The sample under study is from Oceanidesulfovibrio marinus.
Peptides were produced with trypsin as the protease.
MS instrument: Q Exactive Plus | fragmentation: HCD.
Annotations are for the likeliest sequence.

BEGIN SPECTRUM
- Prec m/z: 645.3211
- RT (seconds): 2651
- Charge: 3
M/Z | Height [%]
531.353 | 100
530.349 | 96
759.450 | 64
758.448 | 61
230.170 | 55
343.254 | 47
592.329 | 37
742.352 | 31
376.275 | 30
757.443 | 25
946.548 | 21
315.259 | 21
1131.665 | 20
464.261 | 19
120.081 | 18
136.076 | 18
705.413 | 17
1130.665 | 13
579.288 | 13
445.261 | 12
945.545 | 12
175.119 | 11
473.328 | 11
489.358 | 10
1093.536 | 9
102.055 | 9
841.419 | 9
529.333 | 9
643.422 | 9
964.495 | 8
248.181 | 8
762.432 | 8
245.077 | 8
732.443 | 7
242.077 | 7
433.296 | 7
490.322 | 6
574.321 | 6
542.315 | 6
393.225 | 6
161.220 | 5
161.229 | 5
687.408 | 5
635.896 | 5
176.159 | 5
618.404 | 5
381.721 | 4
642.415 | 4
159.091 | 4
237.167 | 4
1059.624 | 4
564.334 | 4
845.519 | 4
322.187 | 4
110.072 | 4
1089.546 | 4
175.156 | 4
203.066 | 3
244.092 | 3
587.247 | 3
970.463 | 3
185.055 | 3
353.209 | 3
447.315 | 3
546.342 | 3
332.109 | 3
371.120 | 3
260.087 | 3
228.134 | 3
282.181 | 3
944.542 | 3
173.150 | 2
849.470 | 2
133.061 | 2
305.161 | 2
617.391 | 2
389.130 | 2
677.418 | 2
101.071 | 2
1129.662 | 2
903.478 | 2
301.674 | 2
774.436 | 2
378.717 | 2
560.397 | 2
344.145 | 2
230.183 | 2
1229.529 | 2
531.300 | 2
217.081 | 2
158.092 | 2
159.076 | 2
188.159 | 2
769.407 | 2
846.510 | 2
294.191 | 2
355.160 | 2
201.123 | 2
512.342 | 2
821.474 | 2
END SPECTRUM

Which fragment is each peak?
y1 +R = 175.119; y2 +F = 322.187; y3 +A = 393.225; y4 +A = 464.261; y5 +D = 579.288; y6 +Y = 742.352; y7 +V = 841.419; y8 +E = 970.463; b3 +[TMT6plex]-SGA = 445.261; b4 +F = 592.329; b5 +L = 705.413; b6 +G = 762.432; b7 +S = 849.470; b8 +D = 964.495; b9 +E = 1093.536; y1-NH3 = 158.092; y2-NH3 = 305.161; b4-H2O = 574.321; b5-H2O = 687.408; a4 = 564.334; a5 = 677.418; a7 = 821.474; internal GSD-H2O = 242.077; internal GSD = 260.087; internal SDE = 332.109; internal DEV = 344.145; internal GSDE = 389.130; imm E = 102.055; imm F = 120.081; imm Y = 136.076; cleaved tag = 230.170

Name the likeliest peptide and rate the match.
* [TMT6plex]-SGAFLGSDEVYDAAFR, probability 0.99

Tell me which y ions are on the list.
y1, y2, y3, y4, y5, y6, y7 and y8.

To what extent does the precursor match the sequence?
Theoretical m/z 645.3213; mass error -0.3 ppm.

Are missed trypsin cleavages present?
It has none.